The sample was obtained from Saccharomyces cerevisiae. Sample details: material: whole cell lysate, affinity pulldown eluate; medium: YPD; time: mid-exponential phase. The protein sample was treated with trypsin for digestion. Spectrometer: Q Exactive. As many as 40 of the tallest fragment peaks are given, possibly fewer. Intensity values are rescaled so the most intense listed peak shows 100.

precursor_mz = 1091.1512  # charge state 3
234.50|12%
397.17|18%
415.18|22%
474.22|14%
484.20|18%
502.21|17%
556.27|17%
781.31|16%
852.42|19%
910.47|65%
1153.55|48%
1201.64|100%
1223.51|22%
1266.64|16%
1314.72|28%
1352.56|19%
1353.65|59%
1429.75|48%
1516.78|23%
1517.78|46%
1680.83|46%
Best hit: GYVTDMQHYQEM[Oxidation]YQQSINEPEKFFDK
Match probability: 90%
Formula: C145H207N35O48S2 | Mass error: +1.3 ppm | Share of listed intensity explained: 37% | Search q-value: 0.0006 | Organism: Saccharomyces cerevisiae | Observed mass: 3270.432 Da
Ions assigned: 556.27 is y4; 910.47 is y7; 1153.55 is y9; 1223.51 is b10; 1266.64 is y10; 1352.56 is b11; 1353.65 is y11